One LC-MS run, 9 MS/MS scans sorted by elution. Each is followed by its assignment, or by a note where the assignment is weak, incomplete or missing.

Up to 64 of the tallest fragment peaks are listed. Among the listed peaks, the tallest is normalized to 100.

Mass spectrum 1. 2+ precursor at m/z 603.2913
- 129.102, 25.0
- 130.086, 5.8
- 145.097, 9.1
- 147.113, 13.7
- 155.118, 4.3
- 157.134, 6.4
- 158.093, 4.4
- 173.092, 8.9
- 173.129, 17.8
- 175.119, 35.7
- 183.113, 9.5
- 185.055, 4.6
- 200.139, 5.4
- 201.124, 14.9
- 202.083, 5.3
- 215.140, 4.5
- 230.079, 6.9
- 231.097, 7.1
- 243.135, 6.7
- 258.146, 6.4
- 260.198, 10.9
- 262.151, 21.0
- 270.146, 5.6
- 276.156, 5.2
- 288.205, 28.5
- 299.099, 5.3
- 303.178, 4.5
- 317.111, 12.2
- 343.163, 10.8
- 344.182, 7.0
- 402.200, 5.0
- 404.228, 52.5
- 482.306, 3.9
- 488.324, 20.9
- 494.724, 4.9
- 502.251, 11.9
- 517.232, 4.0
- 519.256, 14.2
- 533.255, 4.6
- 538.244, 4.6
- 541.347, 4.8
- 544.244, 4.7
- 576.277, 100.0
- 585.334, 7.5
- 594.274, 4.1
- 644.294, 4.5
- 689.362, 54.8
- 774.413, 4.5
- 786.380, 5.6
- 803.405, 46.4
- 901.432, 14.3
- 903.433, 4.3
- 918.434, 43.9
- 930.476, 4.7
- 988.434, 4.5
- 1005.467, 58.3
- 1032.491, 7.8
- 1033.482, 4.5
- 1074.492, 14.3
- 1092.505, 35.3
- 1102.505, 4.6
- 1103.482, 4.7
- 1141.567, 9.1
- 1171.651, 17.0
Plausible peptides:
1. LSSN[Deamidated]NIGDTGAR	high
Elemental formula: C47H80N16O21 | Matched intensity: 64% | Cleavages seen: 10 of 11 | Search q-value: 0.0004 | From protein: Leucine-rich repeat-containing protein 34 (g.22984, A0A1B6GN70) | Residues: 270-281
Peak annotations:
- 129.102, 25.0 ?
- 130.086, 5.8 ?
- 145.097, 9.1 ?
- 147.113, 13.7 ?
- 155.118, 4.3 ?
- 157.134, 6.4 ?
- 158.093, 4.4 y1-NH3
- 173.092, 8.9 ?
- 173.129, 17.8 a2
- 175.119, 35.7 y1
- 183.113, 9.5 b2-H2O
- 185.055, 4.6 ?
- 200.139, 5.4 ?
- 201.124, 14.9 b2
- 202.083, 5.3 N[Deamidated]N-CO internal
- 215.140, 4.5 ?
- 230.079, 6.9 N[Deamidated]N internal
- 231.097, 7.1 ?
- 243.135, 6.7 ?
- 258.146, 6.4 ?
- 260.198, 10.9 ?
- 262.151, 21.0 ?
- 270.146, 5.6 b3-H2O
- 276.156, 5.2 ?
- 288.205, 28.5 ?
- 299.099, 5.3 SN[Deamidated]N-H2O internal
- 303.178, 4.5 y3
- 317.111, 12.2 SN[Deamidated]N internal
- 343.163, 10.8 N[Deamidated]NI internal
- 344.182, 7.0 ?
- 402.200, 5.0 ?
- 404.228, 52.5 y4
- 482.306, 3.9 ?
- 488.324, 20.9 ?
- 494.724, 4.9 y10-NH3(2+)
- 502.251, 11.9 ?
- 517.232, 4.0 b5
- 519.256, 14.2 y5
- 533.255, 4.6 ?
- 538.244, 4.6 y11-NH3(2+)
- 541.347, 4.8 ?
- 544.244, 4.7 ?
- 576.277, 100.0 y6
- 585.334, 7.5 ?
- 594.274, 4.1 ?
- 644.294, 4.5 ?
- 689.362, 54.8 y7
- 774.413, 4.5 ?
- 786.380, 5.6 y8-NH3
- 803.405, 46.4 y8
- 901.432, 14.3 ?
- 903.433, 4.3 ?
- 918.434, 43.9 y9
- 930.476, 4.7 ?
- 988.434, 4.5 y10-NH3
- 1005.467, 58.3 y10
- 1032.491, 7.8 ?
- 1033.482, 4.5 ?
- 1074.492, 14.3 y11-H2O
- 1092.505, 35.3 y11
- 1102.505, 4.6 ?
- 1103.482, 4.7 ?
- 1141.567, 9.1 ?
- 1171.651, 17.0 ?

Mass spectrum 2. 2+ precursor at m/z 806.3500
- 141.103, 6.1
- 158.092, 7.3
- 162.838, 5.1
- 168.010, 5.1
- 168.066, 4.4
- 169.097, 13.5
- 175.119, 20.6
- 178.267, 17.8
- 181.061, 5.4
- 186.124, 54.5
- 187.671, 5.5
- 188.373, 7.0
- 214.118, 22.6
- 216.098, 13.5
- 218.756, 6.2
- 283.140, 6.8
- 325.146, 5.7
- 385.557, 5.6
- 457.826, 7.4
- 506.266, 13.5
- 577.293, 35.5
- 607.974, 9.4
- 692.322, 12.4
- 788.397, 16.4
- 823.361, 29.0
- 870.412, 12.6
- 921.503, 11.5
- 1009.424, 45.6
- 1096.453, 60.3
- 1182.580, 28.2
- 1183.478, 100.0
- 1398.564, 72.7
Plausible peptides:
1. NVSQSSGEMDSSVER	very high
Elemental formula: C61H102N20O29S | Matched intensity: 72% | Cleavages seen: 8 of 14 | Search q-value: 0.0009 | Cleavage: one end was not made by the enzyme
Peak annotations:
- 141.103, 6.1 ?
- 158.092, 7.3 y1-NH3
- 162.838, 5.1 ?
- 168.010, 5.1 ?
- 168.066, 4.4 ?
- 169.097, 13.5 ?
- 175.119, 20.6 y1
- 178.267, 17.8 ?
- 181.061, 5.4 ?
- 186.124, 54.5 a2
- 187.671, 5.5 ?
- 188.373, 7.0 ?
- 214.118, 22.6 b2
- 216.098, 13.5 SQ internal
- 218.756, 6.2 ?
- 283.140, 6.8 b3-H2O
- 325.146, 5.7 ?
- 385.557, 5.6 ?
- 457.826, 7.4 ?
- 506.266, 13.5 ?
- 577.293, 35.5 y5
- 607.974, 9.4 ?
- 692.322, 12.4 y6
- 788.397, 16.4 ?
- 823.361, 29.0 y7
- 870.412, 12.6 ?
- 921.503, 11.5 ?
- 1009.424, 45.6 y9
- 1096.453, 60.3 y10
- 1182.580, 28.2 ?
- 1183.478, 100.0 y11
- 1398.564, 72.7 y13

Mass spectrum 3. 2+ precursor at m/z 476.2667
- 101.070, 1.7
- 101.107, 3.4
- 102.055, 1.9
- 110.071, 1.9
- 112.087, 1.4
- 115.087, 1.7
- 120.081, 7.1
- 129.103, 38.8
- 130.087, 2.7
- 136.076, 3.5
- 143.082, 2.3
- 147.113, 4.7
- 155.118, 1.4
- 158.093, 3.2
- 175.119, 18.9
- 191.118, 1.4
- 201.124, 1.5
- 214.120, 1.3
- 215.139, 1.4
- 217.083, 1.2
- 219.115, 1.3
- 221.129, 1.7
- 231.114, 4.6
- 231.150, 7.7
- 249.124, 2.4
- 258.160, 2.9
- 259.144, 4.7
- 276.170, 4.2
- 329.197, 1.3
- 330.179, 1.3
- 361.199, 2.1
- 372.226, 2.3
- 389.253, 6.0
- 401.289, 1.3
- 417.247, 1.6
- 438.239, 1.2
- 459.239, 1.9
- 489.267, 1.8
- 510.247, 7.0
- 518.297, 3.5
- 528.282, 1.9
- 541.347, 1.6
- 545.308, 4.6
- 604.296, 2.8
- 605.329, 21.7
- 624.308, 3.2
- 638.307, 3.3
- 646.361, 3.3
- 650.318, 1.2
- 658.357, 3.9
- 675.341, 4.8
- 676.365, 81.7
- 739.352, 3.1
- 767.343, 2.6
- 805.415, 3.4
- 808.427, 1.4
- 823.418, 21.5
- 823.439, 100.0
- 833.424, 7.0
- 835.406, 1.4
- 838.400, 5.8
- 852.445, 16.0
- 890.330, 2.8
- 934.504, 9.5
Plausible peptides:
1. KFASELTR	very high
Elemental formula: C42H70N12O13 | Matched intensity: 59% | Cleavages seen: 7 of 7 | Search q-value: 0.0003
Peak annotations:
- 101.070, 1.7 ?
- 101.107, 3.4 a1
- 102.055, 1.9 Imm-E
- 110.071, 1.9 ?
- 112.087, 1.4 Imm-R-NH3
- 115.087, 1.7 ?
- 120.081, 7.1 Imm-F
- 129.103, 38.8 ?
- 130.087, 2.7 ?
- 136.076, 3.5 ?
- 143.082, 2.3 ?
- 147.113, 4.7 ?
- 155.118, 1.4 ?
- 158.093, 3.2 y1-NH3
- 175.119, 18.9 y1
- 191.118, 1.4 FA-CO internal
- 201.124, 1.5 ?
- 214.120, 1.3 ?
- 215.139, 1.4 LT internal
- 217.083, 1.2 SE internal
- 219.115, 1.3 FA internal
- 221.129, 1.7 ?
- 231.114, 4.6 ?
- 231.150, 7.7 ?
- 249.124, 2.4 ?
- 258.160, 2.9 b2-H2O
- 259.144, 4.7 b2-NH3
- 276.170, 4.2 b2
- 329.197, 1.3 b3-H2O
- 330.179, 1.3 b3-NH3
- 361.199, 2.1 ?
- 372.226, 2.3 y3-NH3
- 389.253, 6.0 y3
- 401.289, 1.3 ?
- 417.247, 1.6 ?
- 438.239, 1.2 ?
- 459.239, 1.9 ?
- 489.267, 1.8 ?
- 510.247, 7.0 ?
- 518.297, 3.5 y4
- 528.282, 1.9 ?
- 541.347, 1.6 ?
- 545.308, 4.6 ?
- 604.296, 2.8 ?
- 605.329, 21.7 y5
- 624.308, 3.2 ?
- 638.307, 3.3 ?
- 646.361, 3.3 ?
- 650.318, 1.2 ?
- 658.357, 3.9 b6-H2O
- 675.341, 4.8 ?
- 676.365, 81.7 b6
- 739.352, 3.1 ?
- 767.343, 2.6 ?
- 805.415, 3.4 y7-H2O
- 808.427, 1.4 ?
- 823.418, 21.5 ?
- 823.439, 100.0 y7
- 833.424, 7.0 ?
- 835.406, 1.4 ?
- 838.400, 5.8 ?
- 852.445, 16.0 ?
- 890.330, 2.8 ?
- 934.504, 9.5 ?

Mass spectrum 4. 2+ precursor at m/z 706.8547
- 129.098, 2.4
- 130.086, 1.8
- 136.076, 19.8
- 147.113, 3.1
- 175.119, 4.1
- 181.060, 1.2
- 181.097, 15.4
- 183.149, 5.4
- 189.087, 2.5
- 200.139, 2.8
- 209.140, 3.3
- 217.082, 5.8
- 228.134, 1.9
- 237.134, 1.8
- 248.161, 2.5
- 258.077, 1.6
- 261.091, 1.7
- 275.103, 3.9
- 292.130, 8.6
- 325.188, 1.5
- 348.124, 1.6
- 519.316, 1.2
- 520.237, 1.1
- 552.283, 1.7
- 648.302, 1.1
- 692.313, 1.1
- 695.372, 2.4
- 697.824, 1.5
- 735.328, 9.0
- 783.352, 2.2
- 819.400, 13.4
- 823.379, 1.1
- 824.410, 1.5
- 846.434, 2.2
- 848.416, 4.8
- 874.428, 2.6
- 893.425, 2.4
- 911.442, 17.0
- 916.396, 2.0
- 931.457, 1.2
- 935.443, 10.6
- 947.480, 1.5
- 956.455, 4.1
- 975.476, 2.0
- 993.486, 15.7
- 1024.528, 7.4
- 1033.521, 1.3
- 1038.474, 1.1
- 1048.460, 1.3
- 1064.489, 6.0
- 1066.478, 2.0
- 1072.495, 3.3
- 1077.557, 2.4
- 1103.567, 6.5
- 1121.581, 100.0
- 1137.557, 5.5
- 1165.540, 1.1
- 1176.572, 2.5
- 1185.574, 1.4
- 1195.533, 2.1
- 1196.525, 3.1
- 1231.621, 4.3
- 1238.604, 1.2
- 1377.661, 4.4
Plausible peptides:
1. YQPISEQPTVTK + a sodium ion in place of a proton (+21.982 Da) (site open)	high
From protein: Multifunctional fusion protein (g.33760, A0A1B6GJ23) | Residues: 188-199
Peak annotations:
- 129.098, 2.4 ?
- 130.086, 1.8 y1-NH3
- 136.076, 19.8 Imm-Y
- 147.113, 3.1 y1
- 175.119, 4.1 ?
- 181.060, 1.2 ?
- 181.097, 15.4 ?
- 183.149, 5.4 ?
- 189.087, 2.5 ?
- 200.139, 2.8 ?
- 209.140, 3.3 ?
- 217.082, 5.8 ?
- 228.134, 1.9 ?
- 237.134, 1.8 ?
- 248.161, 2.5 y2
- 258.077, 1.6 ?
- 261.091, 1.7 ?
- 275.103, 3.9 b2-NH3
- 292.130, 8.6 b2
- 325.188, 1.5 ?
- 348.124, 1.6 ?
- 519.316, 1.2 ?
- 520.237, 1.1 ?
- 552.283, 1.7 y10-H2O(2+)
- 648.302, 1.1 ?
- 692.313, 1.1 ?
- 695.372, 2.4 ?
- 697.824, 1.5 ?
- 735.328, 9.0 ?
- 783.352, 2.2 ?
- 819.400, 13.4 ?
- 823.379, 1.1 ?
- 824.410, 1.5 y7
- 846.434, 2.2 ?
- 848.416, 4.8 ?
- 874.428, 2.6 ?
- 893.425, 2.4 y8-H2O
- 911.442, 17.0 y8
- 916.396, 2.0 ?
- 931.457, 1.2 ?
- 935.443, 10.6 ?
- 947.480, 1.5 ?
- 956.455, 4.1 ?
- 975.476, 2.0 ?
- 993.486, 15.7 ?
- 1024.528, 7.4 y9
- 1033.521, 1.3 ?
- 1038.474, 1.1 ?
- 1048.460, 1.3 b9-H2O
- 1064.489, 6.0 ?
- 1066.478, 2.0 b9
- 1072.495, 3.3 ?
- 1077.557, 2.4 ?
- 1103.567, 6.5 y10-H2O
- 1121.581, 100.0 y10
- 1137.557, 5.5 a10
- 1165.540, 1.1 b10
- 1176.572, 2.5 ?
- 1185.574, 1.4 ?
- 1195.533, 2.1 ?
- 1196.525, 3.1 ?
- 1231.621, 4.3 y11-H2O
- 1238.604, 1.2 ?
- 1377.661, 4.4 ?

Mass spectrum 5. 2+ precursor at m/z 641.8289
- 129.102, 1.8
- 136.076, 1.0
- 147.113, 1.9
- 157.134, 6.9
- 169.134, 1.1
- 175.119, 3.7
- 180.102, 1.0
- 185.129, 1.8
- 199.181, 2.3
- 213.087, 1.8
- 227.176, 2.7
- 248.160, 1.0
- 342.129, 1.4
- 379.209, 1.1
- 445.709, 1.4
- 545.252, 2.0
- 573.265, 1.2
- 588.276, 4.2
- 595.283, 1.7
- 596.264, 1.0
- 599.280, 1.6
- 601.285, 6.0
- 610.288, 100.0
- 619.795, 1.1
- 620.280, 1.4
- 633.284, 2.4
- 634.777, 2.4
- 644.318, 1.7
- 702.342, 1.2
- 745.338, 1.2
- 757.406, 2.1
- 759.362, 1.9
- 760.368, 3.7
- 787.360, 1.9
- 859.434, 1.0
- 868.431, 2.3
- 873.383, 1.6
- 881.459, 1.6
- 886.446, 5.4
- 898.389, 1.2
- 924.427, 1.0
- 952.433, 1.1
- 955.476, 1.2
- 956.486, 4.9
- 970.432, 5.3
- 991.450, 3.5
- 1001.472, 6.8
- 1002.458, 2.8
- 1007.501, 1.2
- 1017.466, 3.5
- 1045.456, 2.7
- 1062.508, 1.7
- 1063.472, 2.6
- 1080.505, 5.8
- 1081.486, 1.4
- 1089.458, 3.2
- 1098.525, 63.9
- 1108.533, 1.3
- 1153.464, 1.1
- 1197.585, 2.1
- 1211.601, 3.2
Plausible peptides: unidentified

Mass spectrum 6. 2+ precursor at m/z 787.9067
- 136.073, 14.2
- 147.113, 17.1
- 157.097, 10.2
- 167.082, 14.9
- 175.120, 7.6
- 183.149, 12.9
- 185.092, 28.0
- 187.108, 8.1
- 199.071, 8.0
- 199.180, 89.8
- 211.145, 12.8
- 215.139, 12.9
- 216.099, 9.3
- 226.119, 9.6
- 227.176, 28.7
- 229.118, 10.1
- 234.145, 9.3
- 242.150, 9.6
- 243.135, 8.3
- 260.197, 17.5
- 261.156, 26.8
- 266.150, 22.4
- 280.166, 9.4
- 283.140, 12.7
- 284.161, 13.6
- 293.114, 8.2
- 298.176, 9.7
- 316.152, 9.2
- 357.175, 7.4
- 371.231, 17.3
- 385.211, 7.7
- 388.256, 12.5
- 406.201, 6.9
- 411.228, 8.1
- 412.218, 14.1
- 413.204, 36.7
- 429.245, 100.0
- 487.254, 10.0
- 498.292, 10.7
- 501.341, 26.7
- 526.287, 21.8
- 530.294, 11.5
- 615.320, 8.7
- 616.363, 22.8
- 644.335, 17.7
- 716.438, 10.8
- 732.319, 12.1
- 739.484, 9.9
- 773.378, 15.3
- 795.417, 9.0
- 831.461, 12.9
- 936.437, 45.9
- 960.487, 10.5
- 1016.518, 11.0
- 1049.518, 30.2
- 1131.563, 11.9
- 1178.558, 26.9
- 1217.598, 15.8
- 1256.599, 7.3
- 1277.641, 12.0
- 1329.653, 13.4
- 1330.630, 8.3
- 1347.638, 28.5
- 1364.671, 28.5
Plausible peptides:
1. IIESN[Deamidated]GEDVDLQLK isolated at M+1	high
Elemental formula: C67H112N16O27 | Matched intensity: 26% | Cleavages seen: 8 of 13 | From protein: Uncharacterized protein (g.22145, A0A1B6GCI3) | Residues: 186-199
Peak annotations:
- 136.073, 14.2 ?
- 147.113, 17.1 y1
- 157.097, 10.2 ?
- 167.082, 14.9 ?
- 175.120, 7.6 ?
- 183.149, 12.9 ?
- 185.092, 28.0 ?
- 187.108, 8.1 ?
- 199.071, 8.0 ?
- 199.180, 89.8 a2
- 211.145, 12.8 ?
- 215.139, 12.9 ?
- 216.099, 9.3 ?
- 226.119, 9.6 ?
- 227.176, 28.7 b2
- 229.118, 10.1 ?
- 234.145, 9.3 ?
- 242.150, 9.6 ?
- 243.135, 8.3 ?
- 260.197, 17.5 y2
- 261.156, 26.8 ?
- 266.150, 22.4 ?
- 280.166, 9.4 ?
- 283.140, 12.7 ?
- 284.161, 13.6 ?
- 293.114, 8.2 ?
- 298.176, 9.7 ?
- 316.152, 9.2 ?
- 357.175, 7.4 DLQ internal
- 371.231, 17.3 y3-NH3
- 385.211, 7.7 ?
- 388.256, 12.5 y3
- 406.201, 6.9 ?
- 411.228, 8.1 ?
- 412.218, 14.1 ?
- 413.204, 36.7 ?
- 429.245, 100.0 ?
- 487.254, 10.0 ?
- 498.292, 10.7 ?
- 501.341, 26.7 y4
- 526.287, 21.8 ?
- 530.294, 11.5 ?
- 615.320, 8.7 ?
- 616.363, 22.8 y5
- 644.335, 17.7 ?
- 716.438, 10.8 ?
- 732.319, 12.1 ?
- 739.484, 9.9 ?
- 773.378, 15.3 ?
- 795.417, 9.0 ?
- 831.461, 12.9 ?
- 936.437, 45.9 ?
- 960.487, 10.5 ?
- 1016.518, 11.0 y9
- 1049.518, 30.2 ?
- 1131.563, 11.9 y10
- 1178.558, 26.9 ?
- 1217.598, 15.8 ?
- 1256.599, 7.3 ?
- 1277.641, 12.0 ?
- 1329.653, 13.4 ?
- 1330.630, 8.3 ?
- 1347.638, 28.5 y12
- 1364.671, 28.5 ?

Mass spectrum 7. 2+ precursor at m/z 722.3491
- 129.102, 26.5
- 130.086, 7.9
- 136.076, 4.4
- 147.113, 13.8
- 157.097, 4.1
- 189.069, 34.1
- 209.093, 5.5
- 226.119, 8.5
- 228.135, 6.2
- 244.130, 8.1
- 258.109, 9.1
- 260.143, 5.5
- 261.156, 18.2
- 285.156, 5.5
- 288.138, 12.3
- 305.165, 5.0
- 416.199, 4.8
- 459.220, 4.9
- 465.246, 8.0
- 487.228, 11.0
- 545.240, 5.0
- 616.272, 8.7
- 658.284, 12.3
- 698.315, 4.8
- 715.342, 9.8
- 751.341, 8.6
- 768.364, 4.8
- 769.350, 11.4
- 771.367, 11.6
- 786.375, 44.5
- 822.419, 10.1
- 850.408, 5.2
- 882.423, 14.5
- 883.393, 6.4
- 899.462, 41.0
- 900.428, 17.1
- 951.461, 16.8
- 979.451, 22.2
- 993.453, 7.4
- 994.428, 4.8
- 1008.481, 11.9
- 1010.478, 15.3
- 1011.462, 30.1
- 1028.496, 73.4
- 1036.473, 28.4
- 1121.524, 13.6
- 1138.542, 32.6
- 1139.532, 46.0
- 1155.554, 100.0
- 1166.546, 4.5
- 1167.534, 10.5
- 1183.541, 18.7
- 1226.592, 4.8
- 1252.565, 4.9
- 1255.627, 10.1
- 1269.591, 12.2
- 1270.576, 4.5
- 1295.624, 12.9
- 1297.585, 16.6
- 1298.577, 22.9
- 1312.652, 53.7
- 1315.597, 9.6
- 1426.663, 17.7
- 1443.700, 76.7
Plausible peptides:
1. MGVQEIAVEGFNK and a sodium ion in place of a proton (+21.982 Da), position not fixed by the fragments	high
From protein: Cytosol aminopeptidase (g.23098, A0A1B6G7K8) | Residues: 130-142
Peak annotations:
- 129.102, 26.5 y1-H2O
- 130.086, 7.9 y1-NH3
- 136.076, 4.4 ?
- 147.113, 13.8 y1
- 157.097, 4.1 GV internal
- 189.069, 34.1 b2
- 209.093, 5.5 ?
- 226.119, 8.5 ?
- 228.135, 6.2 VQ internal
- 244.130, 8.1 y2-NH3
- 258.109, 9.1 QE internal
- 260.143, 5.5 a3
- 261.156, 18.2 y2
- 285.156, 5.5 GVQ internal
- 288.138, 12.3 b3
- 305.165, 5.0 ?
- 416.199, 4.8 b4
- 459.220, 4.9 ?
- 465.246, 8.0 y4
- 487.228, 11.0 ?
- 545.240, 5.0 b5
- 616.272, 8.7 y5
- 658.284, 12.3 ?
- 698.315, 4.8 y6-NH3
- 715.342, 9.8 y6
- 751.341, 8.6 ?
- 768.364, 4.8 y7-H2O
- 769.350, 11.4 y7-NH3
- 771.367, 11.6 ?
- 786.375, 44.5 y7
- 822.419, 10.1 ?
- 850.408, 5.2 ?
- 882.423, 14.5 ?
- 883.393, 6.4 ?
- 899.462, 41.0 y8
- 900.428, 17.1 ?
- 951.461, 16.8 a9
- 979.451, 22.2 b9
- 993.453, 7.4 ?
- 994.428, 4.8 ?
- 1008.481, 11.9 a10
- 1010.478, 15.3 ?
- 1011.462, 30.1 ?
- 1028.496, 73.4 y9
- 1036.473, 28.4 b10
- 1121.524, 13.6 ?
- 1138.542, 32.6 y10-H2O
- 1139.532, 46.0 y10-NH3
- 1155.554, 100.0 a11
- 1166.546, 4.5 ?
- 1167.534, 10.5 ?
- 1183.541, 18.7 b11
- 1226.592, 4.8 ?
- 1252.565, 4.9 ?
- 1255.627, 10.1 y11
- 1269.591, 12.2 a12
- 1270.576, 4.5 ?
- 1295.624, 12.9 y12-NH3
- 1297.585, 16.6 b12
- 1298.577, 22.9 ?
- 1312.652, 53.7 y12
- 1315.597, 9.6 ?
- 1426.663, 17.7 ?
- 1443.700, 76.7 p

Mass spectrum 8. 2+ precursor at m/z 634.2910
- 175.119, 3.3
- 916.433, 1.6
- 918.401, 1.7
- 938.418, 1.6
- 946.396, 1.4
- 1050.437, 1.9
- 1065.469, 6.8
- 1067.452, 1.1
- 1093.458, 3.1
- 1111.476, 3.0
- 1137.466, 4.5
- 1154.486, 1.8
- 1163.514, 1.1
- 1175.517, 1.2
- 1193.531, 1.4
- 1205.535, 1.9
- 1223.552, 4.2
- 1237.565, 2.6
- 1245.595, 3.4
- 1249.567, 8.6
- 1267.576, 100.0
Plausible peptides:
1. ISEQFTSMFR with a sodium ion in place of a proton (+21.982 Da); the site is not settled	low
Peak annotations:
- 175.119, 3.3 y1
- 916.433, 1.6 y7
- 918.401, 1.7 a8
- 938.418, 1.6 ?
- 946.396, 1.4 b8
- 1050.437, 1.9 y8-NH3
- 1065.469, 6.8 a9
- 1067.452, 1.1 y8
- 1093.458, 3.1 b9
- 1111.476, 3.0 ?
- 1137.466, 4.5 y9-NH3
- 1154.486, 1.8 y9
- 1163.514, 1.1 ?
- 1175.517, 1.2 ?
- 1193.531, 1.4 ?
- 1205.535, 1.9 ?
- 1223.552, 4.2 ?
- 1237.565, 2.6 ?
- 1245.595, 3.4 ?
- 1249.567, 8.6 ?
- 1267.576, 100.0 p

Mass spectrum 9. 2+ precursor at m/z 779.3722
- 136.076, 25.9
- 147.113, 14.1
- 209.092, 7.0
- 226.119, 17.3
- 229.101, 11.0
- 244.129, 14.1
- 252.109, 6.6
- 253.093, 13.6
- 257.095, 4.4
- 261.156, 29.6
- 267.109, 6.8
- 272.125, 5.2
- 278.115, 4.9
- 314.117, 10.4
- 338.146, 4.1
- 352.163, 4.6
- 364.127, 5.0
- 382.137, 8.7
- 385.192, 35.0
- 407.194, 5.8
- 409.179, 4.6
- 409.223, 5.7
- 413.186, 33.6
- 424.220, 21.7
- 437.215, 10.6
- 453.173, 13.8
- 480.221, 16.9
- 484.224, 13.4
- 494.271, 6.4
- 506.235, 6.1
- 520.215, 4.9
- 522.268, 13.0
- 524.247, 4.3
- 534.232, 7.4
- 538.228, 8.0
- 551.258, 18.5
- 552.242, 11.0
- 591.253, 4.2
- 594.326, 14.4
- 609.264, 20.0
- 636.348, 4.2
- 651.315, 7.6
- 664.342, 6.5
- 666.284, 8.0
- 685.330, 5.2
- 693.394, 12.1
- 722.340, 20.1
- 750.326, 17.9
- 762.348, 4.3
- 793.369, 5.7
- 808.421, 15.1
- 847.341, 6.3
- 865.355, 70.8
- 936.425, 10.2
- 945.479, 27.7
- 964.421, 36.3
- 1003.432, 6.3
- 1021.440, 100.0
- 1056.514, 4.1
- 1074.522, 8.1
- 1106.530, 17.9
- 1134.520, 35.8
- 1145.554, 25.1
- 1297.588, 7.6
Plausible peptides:
1. C[Pyro-carbamidomethyl]IGVAEHDVGIYNK	moderate
Peak annotations:
- 136.076, 25.9 Imm-Y
- 147.113, 14.1 y1
- 209.092, 7.0 ?
- 226.119, 17.3 ?
- 229.101, 11.0 a2
- 244.129, 14.1 y2-NH3
- 252.109, 6.6 ?
- 253.093, 13.6 HD internal
- 257.095, 4.4 b2
- 261.156, 29.6 y2
- 267.109, 6.8 EH internal
- 272.125, 5.2 DVG internal
- 278.115, 4.9 YN internal
- 314.117, 10.4 b3
- 338.146, 4.1 AEH internal
- 352.163, 4.6 HDV internal
- 364.127, 5.0 EHD-H2O internal
- 382.137, 8.7 EHD internal
- 385.192, 35.0 a4
- 407.194, 5.8 y3-NH3
- 409.179, 4.6 ?
- 409.223, 5.7 ?
- 413.186, 33.6 b4
- 424.220, 21.7 y3
- 437.215, 10.6 VAEH internal
- 453.173, 13.8 AEHD internal
- 480.221, 16.9 ?
- 484.224, 13.4 b5
- 494.271, 6.4 ?
- 506.235, 6.1 ?
- 520.215, 4.9 ?
- 522.268, 13.0 ?
- 524.247, 4.3 ?
- 534.232, 7.4 ?
- 538.228, 8.0 ?
- 551.258, 18.5 ?
- 552.242, 11.0 ?
- 591.253, 4.2 ?
- 594.326, 14.4 y5
- 609.264, 20.0 ?
- 636.348, 4.2 ?
- 651.315, 7.6 ?
- 664.342, 6.5 ?
- 666.284, 8.0 ?
- 685.330, 5.2 ?
- 693.394, 12.1 y6
- 722.340, 20.1 ?
- 750.326, 17.9 b7
- 762.348, 4.3 ?
- 793.369, 5.7 ?
- 808.421, 15.1 y7
- 847.341, 6.3 b8-H2O
- 865.355, 70.8 b8
- 936.425, 10.2 a9
- 945.479, 27.7 y8
- 964.421, 36.3 b9
- 1003.432, 6.3 b10-H2O
- 1021.440, 100.0 b10
- 1056.514, 4.1 y9-H2O
- 1074.522, 8.1 y9
- 1106.530, 17.9 a11
- 1134.520, 35.8 b11
- 1145.554, 25.1 y10
- 1297.588, 7.6 b12

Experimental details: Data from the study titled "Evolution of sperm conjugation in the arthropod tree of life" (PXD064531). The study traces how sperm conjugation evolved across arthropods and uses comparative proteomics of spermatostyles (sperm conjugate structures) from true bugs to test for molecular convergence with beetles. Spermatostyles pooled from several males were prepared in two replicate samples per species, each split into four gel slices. Sample details: organism: Cuerna striata; material: spermatostyles (pooled from several males); extract: SDS-PAGE gel slice, in-gel tryptic digest; fraction: gel slice 2. Digestion was done with trypsin. The peptides were measured on Orbitrap Fusion Lumos.